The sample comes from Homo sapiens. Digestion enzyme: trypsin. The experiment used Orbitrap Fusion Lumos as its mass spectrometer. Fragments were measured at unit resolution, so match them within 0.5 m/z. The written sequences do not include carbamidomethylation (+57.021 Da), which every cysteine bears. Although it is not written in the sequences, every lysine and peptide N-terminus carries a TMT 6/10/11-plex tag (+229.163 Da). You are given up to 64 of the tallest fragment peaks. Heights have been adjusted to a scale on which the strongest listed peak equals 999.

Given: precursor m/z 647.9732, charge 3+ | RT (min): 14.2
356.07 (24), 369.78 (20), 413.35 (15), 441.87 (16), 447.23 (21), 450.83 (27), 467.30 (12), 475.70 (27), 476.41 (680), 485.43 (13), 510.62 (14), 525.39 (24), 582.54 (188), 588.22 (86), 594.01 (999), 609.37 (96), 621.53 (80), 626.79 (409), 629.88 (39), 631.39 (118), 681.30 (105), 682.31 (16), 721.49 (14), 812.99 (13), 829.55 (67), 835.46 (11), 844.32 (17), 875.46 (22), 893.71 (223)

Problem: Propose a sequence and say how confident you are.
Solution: VRGPVSGS(ph)PDSM(ox)NASR
ID confidence: 0.98
Also possible: none

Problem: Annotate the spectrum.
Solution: b8-H3PO4(2+) at 476.41 | b10-H3PO4(2+) at 582.54 | y5 or y11-H2O(2+) at 594.01 | b4-H2O at 621.53 | b10(2+) at 631.39 | y6 at 681.30 | y6 M+1 at 682.31

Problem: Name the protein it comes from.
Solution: Inhibitor of nuclear factor kappa-B kinase subunit beta (IKBKB, O14920), residues 665 to 680.

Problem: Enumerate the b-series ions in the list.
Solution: b10.